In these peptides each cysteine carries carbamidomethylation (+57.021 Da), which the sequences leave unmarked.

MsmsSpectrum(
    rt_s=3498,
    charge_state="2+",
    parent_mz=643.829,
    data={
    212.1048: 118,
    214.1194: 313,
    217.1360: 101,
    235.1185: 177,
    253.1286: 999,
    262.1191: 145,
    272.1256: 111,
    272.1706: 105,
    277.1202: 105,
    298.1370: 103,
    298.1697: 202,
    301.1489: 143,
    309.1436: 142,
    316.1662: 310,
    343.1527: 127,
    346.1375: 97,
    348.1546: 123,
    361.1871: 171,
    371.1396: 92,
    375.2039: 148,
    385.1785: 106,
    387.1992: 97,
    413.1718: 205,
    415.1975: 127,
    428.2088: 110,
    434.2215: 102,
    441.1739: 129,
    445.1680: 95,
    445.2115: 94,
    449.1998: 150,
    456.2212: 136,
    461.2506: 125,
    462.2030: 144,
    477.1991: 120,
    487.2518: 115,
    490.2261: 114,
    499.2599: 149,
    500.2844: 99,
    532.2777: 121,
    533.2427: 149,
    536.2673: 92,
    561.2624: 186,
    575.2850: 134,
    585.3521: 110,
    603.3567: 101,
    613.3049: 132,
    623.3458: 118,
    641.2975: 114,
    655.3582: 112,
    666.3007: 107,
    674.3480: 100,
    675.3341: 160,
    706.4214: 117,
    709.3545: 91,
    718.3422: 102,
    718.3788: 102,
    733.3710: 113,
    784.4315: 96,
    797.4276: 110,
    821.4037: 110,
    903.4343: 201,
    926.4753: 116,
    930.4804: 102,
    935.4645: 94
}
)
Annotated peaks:
m/z 214.1194: b2
m/z 235.1185: y2-H2O
m/z 253.1286: y2
m/z 348.1546: FEA internal
m/z 361.1871: b3
m/z 375.2039: LNF internal
m/z 428.2088: EALN internal
m/z 490.2261: b4
m/z 499.2599: y4
m/z 561.2624: b5
m/z 613.3049: y5
m/z 674.3480: b6
m/z 709.3545: y6-NH3
m/z 797.4276: y7
m/z 926.4753: y8
m/z 935.4645: b8
Call: VNFEALNFVPH (prob. 99%)
Modifications: none
Elemental formula: C61H87N15O16
Calculated mass: 1285.6455 Da
Intensity explained: 34%
Residues the ladder does not order: V1-N2, P10-H11

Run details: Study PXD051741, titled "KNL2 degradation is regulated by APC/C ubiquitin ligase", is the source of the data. Sample from Arabidopsis thaliana. Experimental condition: extract: IgG bead affinity purification, in-gel tryptic digest. The digestion used trypsin. Acquisition instrument: maXis.